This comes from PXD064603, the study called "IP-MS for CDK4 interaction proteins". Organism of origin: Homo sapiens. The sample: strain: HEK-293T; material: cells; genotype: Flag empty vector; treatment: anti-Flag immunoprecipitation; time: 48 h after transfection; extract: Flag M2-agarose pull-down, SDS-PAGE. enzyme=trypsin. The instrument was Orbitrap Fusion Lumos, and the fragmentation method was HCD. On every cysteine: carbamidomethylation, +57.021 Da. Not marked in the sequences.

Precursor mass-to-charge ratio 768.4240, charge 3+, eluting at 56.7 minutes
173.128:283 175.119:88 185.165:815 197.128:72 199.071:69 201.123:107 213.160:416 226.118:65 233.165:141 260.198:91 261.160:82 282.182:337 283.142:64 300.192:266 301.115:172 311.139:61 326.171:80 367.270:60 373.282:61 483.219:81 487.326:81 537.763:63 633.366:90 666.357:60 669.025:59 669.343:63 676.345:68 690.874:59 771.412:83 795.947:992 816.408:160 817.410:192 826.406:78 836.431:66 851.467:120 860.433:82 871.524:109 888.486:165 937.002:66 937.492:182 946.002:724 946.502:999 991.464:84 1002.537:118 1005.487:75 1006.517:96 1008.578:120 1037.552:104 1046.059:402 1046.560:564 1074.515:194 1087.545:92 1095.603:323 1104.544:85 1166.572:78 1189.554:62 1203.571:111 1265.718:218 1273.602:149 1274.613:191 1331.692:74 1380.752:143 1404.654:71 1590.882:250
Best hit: IVSIN[Deamidated]GQPLDGLSHADVVNLLK
Estimated probability: 99%
Theoretical neutral mass: 2302.2533 Da; Mass error: -1.3 ppm; Matched intensity: 74%; Bond coverage: 13 of 21; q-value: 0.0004; Protein match: InaD-like protein (PATJ, Q8NI35); Taxon: Homo sapiens; Neutral mass: 2302.250 Da; Stretches of unproven order: I1-V2, G6-Q7, P8-L9, G11-L12, A15-V18, L21-K22
Assignments:
y18++ M+1: 946.50
y15++: 795.95
a2: 185.17
y18++: 946.00
y20++ M+1: 1046.56
b2: 213.16
y20++: 1046.06
b3-H2O: 282.18
y10: 1095.60
internal SI-CO: 173.13
b3: 300.19
y15: 1590.88
y12: 1265.72
y18-NH3++: 937.49
internal N[Deamidated]GQ: 301.12
y17++: 888.49
y13: 1380.75
y16-NH3++: 851.47
y9: 1008.58
y19++: 1002.54
y8: 871.52
internal SI: 201.12
y20-NH3++: 1037.55
y2: 260.20
y12++: 633.37
y4: 487.33
internal PLD: 326.17
y18-H2O++: 937.00
internal QP: 226.12
internal GQP: 283.14
y3: 373.28
y13++: 690.87